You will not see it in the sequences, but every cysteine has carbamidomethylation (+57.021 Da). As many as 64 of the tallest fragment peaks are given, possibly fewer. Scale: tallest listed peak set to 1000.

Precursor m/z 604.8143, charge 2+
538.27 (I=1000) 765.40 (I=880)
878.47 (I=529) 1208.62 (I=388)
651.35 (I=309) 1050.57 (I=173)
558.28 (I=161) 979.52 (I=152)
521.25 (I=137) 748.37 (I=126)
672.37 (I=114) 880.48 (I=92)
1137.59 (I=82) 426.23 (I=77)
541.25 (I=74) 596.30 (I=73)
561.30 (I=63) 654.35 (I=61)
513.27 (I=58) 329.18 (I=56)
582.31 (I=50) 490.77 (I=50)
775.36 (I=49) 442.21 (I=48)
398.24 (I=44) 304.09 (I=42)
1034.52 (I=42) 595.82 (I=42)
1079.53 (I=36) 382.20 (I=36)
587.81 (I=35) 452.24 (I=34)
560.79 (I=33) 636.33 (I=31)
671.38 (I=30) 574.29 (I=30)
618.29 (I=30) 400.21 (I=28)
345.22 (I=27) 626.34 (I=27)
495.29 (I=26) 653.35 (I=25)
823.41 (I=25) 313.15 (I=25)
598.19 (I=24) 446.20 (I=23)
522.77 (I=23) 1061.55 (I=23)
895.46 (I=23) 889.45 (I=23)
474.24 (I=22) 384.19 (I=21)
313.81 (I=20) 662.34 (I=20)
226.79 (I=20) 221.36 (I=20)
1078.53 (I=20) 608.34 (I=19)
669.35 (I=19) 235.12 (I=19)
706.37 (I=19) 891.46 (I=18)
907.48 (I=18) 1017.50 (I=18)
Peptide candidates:
#1 ASATLNIPHER (firm, 99%)
Mass error: -14.0 ppm | Backbone bonds with an ion: 8 of 10 | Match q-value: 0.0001 | Protein match: GPI inositol-deacylase (PDIGIT_LOCUS13938, A0A9W4UUS9) | Observed mass: 1207.614 Da
Interpreted peaks:
int(PH)	235.12
b4-H2O+	313.15
int(TLN)	329.18
b5-H2O+	426.23
y4-NH3+	521.25
y4+	538.27
b6-NH3+	541.25
b6+	558.28
y10-NH3++	560.79
precursor-H2O++	595.82
precursor-NH3++	596.30
y5+	651.35
b7-H2O+	653.35
y6-NH3+	748.37
y6+	765.40
y7+	878.47
y8+	979.52
b10-NH3+	1017.50
b10+	1034.52
y9+	1050.57
y10+	1137.59
precursor+	1208.62

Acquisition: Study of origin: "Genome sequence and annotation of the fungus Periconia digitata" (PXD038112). The sample originates from Periconia digitata. The sample: strain: Y3 (CNCM I-4278); material: mycelium. Cleaved with trypsin. Run on timsTOF Pro.